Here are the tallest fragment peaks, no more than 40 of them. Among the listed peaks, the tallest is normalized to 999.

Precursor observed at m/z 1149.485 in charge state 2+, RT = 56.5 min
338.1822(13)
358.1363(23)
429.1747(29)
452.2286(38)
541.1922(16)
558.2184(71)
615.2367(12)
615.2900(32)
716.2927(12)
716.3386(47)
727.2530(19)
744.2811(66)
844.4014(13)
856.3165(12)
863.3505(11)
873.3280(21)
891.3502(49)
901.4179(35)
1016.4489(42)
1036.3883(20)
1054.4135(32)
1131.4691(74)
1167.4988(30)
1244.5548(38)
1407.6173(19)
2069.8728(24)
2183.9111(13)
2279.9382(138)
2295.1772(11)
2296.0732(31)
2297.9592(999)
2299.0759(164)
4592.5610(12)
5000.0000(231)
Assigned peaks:
y2 338.1822
y3 452.2286
y4 615.2900
y5 716.3386
y6 844.4014
y7 901.4179
y8 1016.4489
y9 1131.4691
y10 1244.5548
y11 1407.6173
y17 2069.8728
y18 2183.9111
b3 358.1363
b4 429.1747
b5 558.2184
b6 615.2367
b7 744.2811
b8 891.3502
b9 1054.4135
b10 1167.4988
b5-NH3 541.1922
b7-NH3 727.2530
b8-H2O 873.3280
a8 863.3505
prec 2297.9592
First choice: NNEAEGEFYLDDGQTYNYR - 0.99
Theoretical neutral mass: 2296.9509 Da
Intensity explained: 74%
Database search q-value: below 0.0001

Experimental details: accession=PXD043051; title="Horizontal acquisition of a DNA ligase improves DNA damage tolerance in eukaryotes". Organism: Adineta vaga. Recorded for this sample: material: whole animal soluble protein extract. The sample was digested using trypsin. MS/MS acquired on timsTOF Pro.